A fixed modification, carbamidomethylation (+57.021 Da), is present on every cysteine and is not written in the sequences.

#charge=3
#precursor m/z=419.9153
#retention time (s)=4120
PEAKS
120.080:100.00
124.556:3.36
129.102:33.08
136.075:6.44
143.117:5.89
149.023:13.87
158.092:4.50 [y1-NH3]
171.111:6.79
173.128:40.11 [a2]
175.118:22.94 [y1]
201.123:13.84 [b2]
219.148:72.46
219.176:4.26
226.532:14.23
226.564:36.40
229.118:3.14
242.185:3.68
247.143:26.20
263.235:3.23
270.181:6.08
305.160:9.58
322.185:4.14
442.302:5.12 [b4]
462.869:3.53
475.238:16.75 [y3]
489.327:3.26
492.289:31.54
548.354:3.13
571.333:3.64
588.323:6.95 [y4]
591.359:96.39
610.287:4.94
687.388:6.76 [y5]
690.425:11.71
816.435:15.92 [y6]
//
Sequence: SILKEVINWR [near certain]
Formula: C58H96N16O15
Theoretical neutral mass: 1256.7241 Da
Precursor mass error: -0.0 ppm
Bond coverage: 6 of 9
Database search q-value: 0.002
Protein match: DUF5110 domain-containing protein (CBS1_06645, A0ABX5QSD9)
Position in protein: 506-515
Organism: Fervidobacterium changbaicum
Observed mass: 1256.724 Da
Order not shown by the fragments: S1-I2, L3-K4, N8-W9

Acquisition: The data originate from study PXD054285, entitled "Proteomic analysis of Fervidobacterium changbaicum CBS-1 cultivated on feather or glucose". The biological source of the sample is Fervidobacterium changbaicum. Protein digestion was performed with trypsin. Instrument = Orbitrap Exploris 480.